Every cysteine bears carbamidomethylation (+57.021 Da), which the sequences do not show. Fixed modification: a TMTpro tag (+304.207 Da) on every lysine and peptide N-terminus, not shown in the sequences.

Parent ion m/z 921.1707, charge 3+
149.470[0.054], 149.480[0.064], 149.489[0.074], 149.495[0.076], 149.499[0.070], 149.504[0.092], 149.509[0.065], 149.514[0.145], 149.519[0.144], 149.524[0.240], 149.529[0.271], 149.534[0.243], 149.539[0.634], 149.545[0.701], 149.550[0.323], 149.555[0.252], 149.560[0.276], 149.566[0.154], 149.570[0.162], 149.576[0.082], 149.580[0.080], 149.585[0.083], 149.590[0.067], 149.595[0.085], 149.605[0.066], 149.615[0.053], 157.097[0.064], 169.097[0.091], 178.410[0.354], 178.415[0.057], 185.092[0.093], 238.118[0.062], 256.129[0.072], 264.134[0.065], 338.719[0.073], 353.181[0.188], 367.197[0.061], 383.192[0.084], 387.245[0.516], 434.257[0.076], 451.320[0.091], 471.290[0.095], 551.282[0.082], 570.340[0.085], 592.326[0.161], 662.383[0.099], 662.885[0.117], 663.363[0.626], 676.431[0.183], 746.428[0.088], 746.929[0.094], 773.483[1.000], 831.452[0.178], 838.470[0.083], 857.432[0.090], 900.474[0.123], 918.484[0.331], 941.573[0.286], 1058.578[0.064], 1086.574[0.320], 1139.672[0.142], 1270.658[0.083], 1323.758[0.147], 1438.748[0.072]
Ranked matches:
#1 ESAAPASPAPSPAPSPTPAPPQK (99%)
Monoisotopic mass: 2760.4943 Da
Bonds covered: 13 of 22
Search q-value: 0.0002
Protein's organism: Homo sapiens
Neutral mass: 2760.490 Da
Residues the ladder does not order: S2-A3, P5-A6, P8-A9, P10-S11, P12-A13, P14-S15, P16-T17, P18-A19, P21-Q22
Assigned peaks: 157.097 [int(SP-CO)]; 169.097 [int(AP)]; 185.092 [int(SP)]; 238.118 [int(PAS-H2O)]; 256.129 [int(PAS)]; 338.719 [y3++]; 353.181 [int(PASP)]; 367.197 [int(PTPA)]; 383.192 [int(PSPT)]; 387.245 [y4++]; 434.257 [b1]; 451.320 [y1]; 471.290 [y6++]; 551.282 [int(PAPSPT)]; 570.340 [y8++]; 592.326 [b3]; 662.383 [y10++]; 662.885 [y10++ isotope]; 663.363 [b4]; 676.431 [y3]; 746.428 [y12++]; 746.929 [y12++ isotope]; 773.483 [y4]; 831.452 [b6]; 838.470 [y14++]; 900.474 [b7-H2O]; 918.484 [b7]; 941.573 [y6]; 1058.578 [a9]; 1086.574 [b9]; 1139.672 [y8]; 1270.658 [b11]; 1323.758 [y10]; 1438.748 [b13]

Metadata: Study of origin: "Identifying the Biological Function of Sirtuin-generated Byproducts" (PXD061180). Sample from Homo sapiens. Sample conditions: strain: HCT116; material: cell lysate; extract: soluble fraction after 48-58 °C heat gradient; multiplexed treatments: water control, O-acetyl-ADP-ribose, ADP-ribose, nicotinamide, NAD, AMP (1 mM each). enzyme=trypsin. The instrument in this experiment was Orbitrap Fusion Lumos; ions were fragmented by HCD.